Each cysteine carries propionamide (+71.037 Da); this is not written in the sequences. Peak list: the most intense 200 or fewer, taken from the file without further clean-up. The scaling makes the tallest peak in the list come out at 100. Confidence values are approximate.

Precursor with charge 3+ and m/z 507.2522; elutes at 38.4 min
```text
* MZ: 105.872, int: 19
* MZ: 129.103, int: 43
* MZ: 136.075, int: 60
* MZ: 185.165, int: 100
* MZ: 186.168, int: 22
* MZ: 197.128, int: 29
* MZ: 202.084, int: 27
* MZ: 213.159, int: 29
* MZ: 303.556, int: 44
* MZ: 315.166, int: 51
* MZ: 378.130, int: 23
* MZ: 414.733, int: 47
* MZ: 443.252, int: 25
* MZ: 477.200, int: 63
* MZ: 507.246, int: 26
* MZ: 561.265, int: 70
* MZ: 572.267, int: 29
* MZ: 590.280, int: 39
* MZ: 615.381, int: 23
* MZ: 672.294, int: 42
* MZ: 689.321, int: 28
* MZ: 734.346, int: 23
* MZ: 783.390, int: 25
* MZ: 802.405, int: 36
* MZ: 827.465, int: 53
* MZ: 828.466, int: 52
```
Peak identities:
| m/z | ion |
|---|---|
| 561.265 | y5 |
| 689.321 | y6 |
| 802.405 | y7 |
| 378.130 | b3 |
| 477.200 | b4 |
| 590.280 | b5 |
| 129.103 | y1-H2O |
| 672.294 | y6-NH3 |
| 572.267 | b5-H2O |
Peptide call: TM(+15.99)EVLQLQDQGNK 0.99
Calculated mass: 1518.7348 Da; Error: -0.0 ppm; Intensity explained: 36%; Cleavages seen: 6 of 12; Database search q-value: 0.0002; Protein: Large ribosomal subunit protein mL48 (MRPL48, Q2YDI5); Position in protein: 131-143; Protein's organism: Bos taurus; Order taken from the database: T1-E3, D9-K13

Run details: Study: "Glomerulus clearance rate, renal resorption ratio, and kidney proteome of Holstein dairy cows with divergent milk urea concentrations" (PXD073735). The sample comes from Bos taurus. Sample conditions: strain: German Holstein; material: kidney cortex and medulla; medium: total mixed ration, 15% crude protein. The proteins were cleaved with trypsin. For these measurements the instrument was Q Exactive HF.